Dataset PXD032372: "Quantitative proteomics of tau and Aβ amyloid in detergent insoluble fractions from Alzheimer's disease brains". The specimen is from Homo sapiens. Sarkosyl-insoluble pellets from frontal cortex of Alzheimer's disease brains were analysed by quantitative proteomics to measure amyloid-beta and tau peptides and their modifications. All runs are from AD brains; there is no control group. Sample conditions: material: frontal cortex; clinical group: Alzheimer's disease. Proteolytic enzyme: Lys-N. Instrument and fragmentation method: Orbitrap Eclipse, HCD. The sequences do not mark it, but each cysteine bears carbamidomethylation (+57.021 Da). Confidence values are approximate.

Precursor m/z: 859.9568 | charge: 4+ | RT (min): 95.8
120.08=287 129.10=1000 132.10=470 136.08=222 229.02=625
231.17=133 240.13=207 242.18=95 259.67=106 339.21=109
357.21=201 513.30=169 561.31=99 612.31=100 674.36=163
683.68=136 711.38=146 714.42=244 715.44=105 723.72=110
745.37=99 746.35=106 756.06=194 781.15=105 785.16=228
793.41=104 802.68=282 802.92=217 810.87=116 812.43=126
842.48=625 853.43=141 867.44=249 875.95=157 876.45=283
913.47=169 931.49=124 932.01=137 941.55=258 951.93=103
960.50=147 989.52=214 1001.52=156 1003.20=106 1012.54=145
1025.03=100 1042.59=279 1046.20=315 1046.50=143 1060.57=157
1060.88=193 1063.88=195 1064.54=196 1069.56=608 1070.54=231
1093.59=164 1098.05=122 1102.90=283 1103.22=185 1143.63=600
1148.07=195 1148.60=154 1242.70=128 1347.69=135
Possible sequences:
1. KEVGVYEALKDDSWLKGEFVTTVQQRGAAVI, probability 99%
Modified residues: none
Chemical formula: C155H246N40O48
Theoretical neutral mass: 3435.8038 Da
Mass error: -1.7 ppm
Bonds covered: 17 of 30
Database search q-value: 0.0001
Taxon: Homo sapiens
Fragment matches:
120.08=287[imm. F] 129.10=1000[unassigned] 132.10=470[y1] 136.08=222[imm. Y] 229.02=625[unassigned]
231.17=133[y2] 240.13=207[b2-H2O] 242.18=95[internal LK] 259.67=106[unassigned] 339.21=109[b3-H2O]
357.21=201[b3] 513.30=169[b5] 561.31=99[unassigned] 612.31=100[unassigned] 674.36=163[unassigned]
683.68=136[unassigned] 711.38=146[unassigned] 714.42=244[y7] 715.44=105[unassigned] 723.72=110[unassigned]
745.37=99[unassigned] 746.35=106[unassigned] 756.06=194[unassigned] 781.15=105[unassigned] 785.16=228[unassigned]
793.41=104[unassigned] 802.68=282[unassigned] 802.92=217[unassigned] 810.87=116[unassigned] 812.43=126[unassigned]
842.48=625[y8] 853.43=141[unassigned] 867.44=249[b15²⁺] 875.95=157[unassigned] 876.45=283[b8]
913.47=169[unassigned] 931.49=124[b16²⁺] 932.01=137[unassigned] 941.55=258[y9] 951.93=103[unassigned]
960.50=147[unassigned] 989.52=214[b9] 1001.52=156[unassigned] 1003.20=106[b26³⁺] 1012.54=145[unassigned]
1025.03=100[unassigned] 1042.59=279[y10] 1046.20=315[unassigned] 1046.50=143[unassigned] 1060.57=157[y29³⁺]
1060.88=193[unassigned] 1063.88=195[unassigned] 1064.54=196[unassigned] 1069.56=608[b29³⁺] 1070.54=231[unassigned]
1093.59=164[unassigned] 1098.05=122[b19²⁺] 1102.90=283[unassigned] 1103.22=185[unassigned] 1143.63=600[y11]
1148.07=195[unassigned] 1148.60=154[unassigned] 1242.70=128[y12] 1347.69=135[b12]